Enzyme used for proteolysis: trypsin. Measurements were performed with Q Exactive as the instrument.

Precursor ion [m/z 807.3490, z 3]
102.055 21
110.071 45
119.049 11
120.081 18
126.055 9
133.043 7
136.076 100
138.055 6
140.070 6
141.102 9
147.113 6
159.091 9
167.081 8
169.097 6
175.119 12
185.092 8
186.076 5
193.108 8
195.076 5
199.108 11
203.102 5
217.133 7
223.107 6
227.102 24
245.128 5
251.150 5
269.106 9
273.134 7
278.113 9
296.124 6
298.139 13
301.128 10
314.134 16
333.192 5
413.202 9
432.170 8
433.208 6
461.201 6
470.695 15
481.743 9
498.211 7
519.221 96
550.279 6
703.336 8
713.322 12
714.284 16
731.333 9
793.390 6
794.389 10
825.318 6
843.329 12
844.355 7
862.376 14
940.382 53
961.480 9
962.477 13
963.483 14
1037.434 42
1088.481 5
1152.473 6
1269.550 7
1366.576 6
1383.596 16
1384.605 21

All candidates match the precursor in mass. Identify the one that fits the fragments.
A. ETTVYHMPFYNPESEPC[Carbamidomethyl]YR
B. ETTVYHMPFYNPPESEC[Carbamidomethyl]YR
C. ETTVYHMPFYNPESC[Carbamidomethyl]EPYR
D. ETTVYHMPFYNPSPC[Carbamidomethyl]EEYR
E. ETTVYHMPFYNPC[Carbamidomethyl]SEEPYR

Best fit: B
How many b and y ions does each candidate match? 11 for A, 13 for B, 9 for C, 9 for D and 9 for E.

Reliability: very strong, 99%
Ion assignments:
102.055,a1
110.071,immonium H
120.081,immonium F
133.043,immonium C(cam)
136.076,immonium Y
175.119,y1
199.108,int PE-CO
203.102,a2
217.133,int PF-CO
227.102,int PE
245.128,int PF
269.106,int HM
273.134,int YH-CO
278.113,int YN
301.128,int YH
314.134,y4++
413.202,b4-H2O
432.170,int YHM
470.695,y7++
498.211,y3
519.221,y8++
703.336,a6
713.322,b6-H2O
714.284,y5
731.333,b6
825.318,y6-H2O
843.329,y6
844.355,b7-H2O
862.376,b7
940.382,y7
1037.434,y8
1088.481,b9-H2O
1269.550,b10
1366.576,b11-NH3
1383.596,b11
1384.605,b11 iso1